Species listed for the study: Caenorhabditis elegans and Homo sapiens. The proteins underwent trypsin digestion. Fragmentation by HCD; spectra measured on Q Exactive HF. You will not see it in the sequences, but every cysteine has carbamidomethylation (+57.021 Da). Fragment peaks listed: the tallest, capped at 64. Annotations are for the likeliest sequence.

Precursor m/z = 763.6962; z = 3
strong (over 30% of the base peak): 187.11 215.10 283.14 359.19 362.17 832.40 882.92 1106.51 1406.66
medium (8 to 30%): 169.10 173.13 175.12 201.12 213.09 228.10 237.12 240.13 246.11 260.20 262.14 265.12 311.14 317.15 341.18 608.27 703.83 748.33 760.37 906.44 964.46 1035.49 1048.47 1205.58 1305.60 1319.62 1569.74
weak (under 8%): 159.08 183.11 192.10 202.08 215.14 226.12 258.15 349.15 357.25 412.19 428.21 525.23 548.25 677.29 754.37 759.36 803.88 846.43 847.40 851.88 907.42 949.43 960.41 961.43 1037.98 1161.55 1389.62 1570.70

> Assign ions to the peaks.
262.14 -> y(2) +DK, 359.19 -> y(3) +P, 759.36 -> y(6) +RED, 906.44 -> y(7) +F, 1035.49 -> y(8) +E, 1106.51 -> y(9) +A, 1205.58 -> y(10) +V, 1319.62 -> y(11) +N, 1406.66 -> y(12) +S, 703.83 -> y(12)(2+), 760.37 -> y(13)(2+) +I, 803.88 -> y(14)(2+) +S, 832.40 -> y(15)(2+) +G, 882.92 -> y(16)(2+) +T, 964.46 -> y(17)(2+) +Y, 1037.98 -> y(18)(2+) +F, 215.10 -> b(2) +DV, 362.17 -> b(3) +F, 525.23 -> b(4) +Y, 341.18 -> y(3)-H2O, 1389.62 -> y(12)-NH3, 608.27 -> b(5)-H2O, 187.11 -> a(2), 159.08 -> int TG, 173.13 -> int SI-CO, 183.11 -> int SI-H2O, 201.12 -> int SI, 202.08 -> int SN, 213.09 -> int DP, 228.10 -> int TGS-H2O, 237.12 -> int YT-CO, 240.13 -> int GSI-H2O, 246.11 -> int TGS, 258.15 -> int GSI, 265.12 -> int YT, 283.14 -> int FY-CO, 311.14 -> int FY, 412.19 -> int FYT, 548.25 -> int FRED

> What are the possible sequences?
{"DVFYTGSISNVAEFREDPDK": 0.99}

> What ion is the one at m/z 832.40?
The annotation at m/z 832.40 is y(15)(2+), which stands for the last 15 residues (GSISNVAEFREDPDK), charge 2+.

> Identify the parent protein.
Major facilitator superfamily (MFS) profile domain-containing protein (mct-6, O17328, Caenorhabditis elegans), residues 296 to 315.